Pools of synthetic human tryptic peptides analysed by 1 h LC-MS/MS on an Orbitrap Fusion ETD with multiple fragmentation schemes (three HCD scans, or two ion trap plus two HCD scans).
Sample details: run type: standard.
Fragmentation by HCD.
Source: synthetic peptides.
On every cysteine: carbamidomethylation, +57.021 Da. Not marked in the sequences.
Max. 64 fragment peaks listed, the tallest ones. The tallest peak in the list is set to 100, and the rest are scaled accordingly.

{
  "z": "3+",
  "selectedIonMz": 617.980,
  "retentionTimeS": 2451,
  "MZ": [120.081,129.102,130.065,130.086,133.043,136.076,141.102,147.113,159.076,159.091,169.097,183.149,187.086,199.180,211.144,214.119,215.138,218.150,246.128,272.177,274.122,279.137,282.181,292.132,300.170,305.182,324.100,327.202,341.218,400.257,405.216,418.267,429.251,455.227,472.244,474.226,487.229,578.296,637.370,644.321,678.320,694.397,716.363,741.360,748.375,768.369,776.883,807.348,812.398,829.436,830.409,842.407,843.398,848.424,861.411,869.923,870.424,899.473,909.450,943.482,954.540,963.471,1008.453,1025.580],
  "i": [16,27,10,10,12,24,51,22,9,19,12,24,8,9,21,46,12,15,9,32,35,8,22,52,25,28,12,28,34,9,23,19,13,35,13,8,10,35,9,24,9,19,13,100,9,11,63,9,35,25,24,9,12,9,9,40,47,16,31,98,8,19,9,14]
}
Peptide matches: {"IWIRMENPAYCLSAK": "99%"}
Elemental formula: C83H130N22O22S2
Monoisotopic mass: 1850.9171 Da
Matched intensity: 62%
Order not shown by the fragments: I3-E6
Fragment assignments: y1-H2O at 129.102; y1-NH3 at 130.086; imm C(cam) at 133.043; imm Y at 136.076; internal-PA-CO at 141.102; y1 at 147.113; internal-SA at 159.076; imm W at 159.091; internal-PA at 169.097; y2 at 218.150; internal-CL-CO at 246.128; a2 at 272.177; internal-CL at 274.122; b2 at 300.170; y3 at 305.182; internal-YC at 324.100; y4-H2O at 400.257; y4 at 418.267; y8++ at 455.227; b7++ at 472.244; y5 at 578.296; y6 at 741.360; y13-NH3++ at 768.369; y13++ at 776.883; y7 at 812.398; b6 at 829.436; y14-NH3++ at 861.411; y14++ at 869.923; y14++ iso1 at 870.424; y8 at 909.450; b7 at 943.482